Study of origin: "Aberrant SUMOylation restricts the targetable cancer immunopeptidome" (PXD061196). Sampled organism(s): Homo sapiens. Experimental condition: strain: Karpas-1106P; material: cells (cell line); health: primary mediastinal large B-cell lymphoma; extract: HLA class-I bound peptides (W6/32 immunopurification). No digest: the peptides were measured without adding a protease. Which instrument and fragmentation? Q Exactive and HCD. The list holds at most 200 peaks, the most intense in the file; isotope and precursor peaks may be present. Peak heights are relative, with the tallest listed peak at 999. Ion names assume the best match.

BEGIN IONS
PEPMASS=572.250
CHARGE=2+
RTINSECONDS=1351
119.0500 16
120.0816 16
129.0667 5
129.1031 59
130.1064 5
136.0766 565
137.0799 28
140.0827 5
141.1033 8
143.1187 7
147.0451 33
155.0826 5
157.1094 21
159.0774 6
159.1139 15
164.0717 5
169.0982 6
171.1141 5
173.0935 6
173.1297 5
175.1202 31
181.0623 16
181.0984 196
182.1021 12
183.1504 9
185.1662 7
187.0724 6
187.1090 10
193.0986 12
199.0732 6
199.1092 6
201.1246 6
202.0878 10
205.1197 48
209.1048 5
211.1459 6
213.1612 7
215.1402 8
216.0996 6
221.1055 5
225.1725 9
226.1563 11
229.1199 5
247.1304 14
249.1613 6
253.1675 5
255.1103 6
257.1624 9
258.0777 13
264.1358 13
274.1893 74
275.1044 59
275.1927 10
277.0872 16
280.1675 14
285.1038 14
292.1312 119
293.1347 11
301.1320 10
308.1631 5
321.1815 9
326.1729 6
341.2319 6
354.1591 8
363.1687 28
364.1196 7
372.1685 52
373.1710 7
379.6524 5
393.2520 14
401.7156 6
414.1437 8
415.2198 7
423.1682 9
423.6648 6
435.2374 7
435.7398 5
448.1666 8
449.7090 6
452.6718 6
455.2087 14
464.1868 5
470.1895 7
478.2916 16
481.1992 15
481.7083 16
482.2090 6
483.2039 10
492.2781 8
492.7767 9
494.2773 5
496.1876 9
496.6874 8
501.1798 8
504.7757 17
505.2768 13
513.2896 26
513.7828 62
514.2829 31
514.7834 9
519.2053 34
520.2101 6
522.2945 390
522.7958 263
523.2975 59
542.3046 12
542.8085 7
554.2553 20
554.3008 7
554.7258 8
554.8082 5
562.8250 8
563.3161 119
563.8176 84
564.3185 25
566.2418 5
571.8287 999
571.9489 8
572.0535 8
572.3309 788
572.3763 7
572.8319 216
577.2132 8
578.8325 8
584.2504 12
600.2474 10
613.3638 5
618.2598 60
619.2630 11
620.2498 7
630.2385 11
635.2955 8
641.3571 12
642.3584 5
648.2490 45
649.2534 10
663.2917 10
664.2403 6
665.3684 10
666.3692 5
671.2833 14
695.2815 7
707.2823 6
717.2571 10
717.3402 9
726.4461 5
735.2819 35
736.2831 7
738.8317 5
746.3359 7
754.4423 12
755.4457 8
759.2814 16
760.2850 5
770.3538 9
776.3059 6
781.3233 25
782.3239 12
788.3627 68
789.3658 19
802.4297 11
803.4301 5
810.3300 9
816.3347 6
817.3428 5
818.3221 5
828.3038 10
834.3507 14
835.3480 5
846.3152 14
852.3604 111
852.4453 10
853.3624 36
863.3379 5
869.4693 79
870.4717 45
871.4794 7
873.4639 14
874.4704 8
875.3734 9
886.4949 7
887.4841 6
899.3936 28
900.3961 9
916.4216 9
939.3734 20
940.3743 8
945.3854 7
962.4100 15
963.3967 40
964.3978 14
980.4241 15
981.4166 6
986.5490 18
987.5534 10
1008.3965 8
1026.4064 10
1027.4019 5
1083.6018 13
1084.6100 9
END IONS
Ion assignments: y2 +SV 205.1197 | y4 +M[Oxidation]E 481.1992 | y5 +H 618.2598 | y6 +Y 781.3233 | y7 +A 852.3604 | y8 +Q 980.4241 | b2 +YQ 292.1312 | b3 +A 363.1687 | b5 +YH 663.2917 | b6 +M[Oxidation] 810.3300 | b7 +E 939.3734 | b7++ 470.1895 | b8 +S 1026.4064 | y2-H2O 187.1090 | y5-H2O 600.2474 | y7-CH4SO 788.3627 | y7-H2O 834.3507 | y8-CH4SO 916.4216 | y8-H2O 962.4100 | y8-NH3 963.3967 | y8-H2O++ 481.7083 | b2-NH3 275.1044 | b6-CH4SO 746.3359 | b7-CH4SO 875.3734 | b8-H2O 1008.3965 | a2 264.1358 | a5 635.2955 | internal M[Oxidation]ES 364.1196 | internal AYH 372.1685 | internal HM[Oxidation]E 414.1437 | internal YHM[Oxidation] 448.1666 | internal HM[Oxidation]ES 501.1798 | internal AYHM[Oxidation] 519.2053 | internal YHM[Oxidation]E 577.2132 | imm. Y 136.0766 | imm. Y M+1 137.0799 | b2 M+1 293.1347 | internal AYH M+1 373.1710 | y8-H2O++ M+1 482.2090 | internal AYHM[Oxidation] M+1 520.2101 | y5 M+1 619.2630 | y6 M+1 782.3239 | y7-CH4SO M+1 789.3658 | y7-H2O M+1 835.3480 | y7 M+1 853.3624 | b7 M+1 940.3743 | y8-NH3 M+1 964.3978 | b8 M+1 1027.4019
Top hit: YQAYHM[Oxidation]ESV
How sure: 90%
Elemental formula: C50H70N12O17S
Calculated monoisotopic mass: 1142.4703 Da
Matched intensity: 25%
Protein match: Rho GTPase-activating protein 4 (ARHGAP4, P98171)
Measured neutral mass: 1142.485 Da
Order not shown by the fragments: none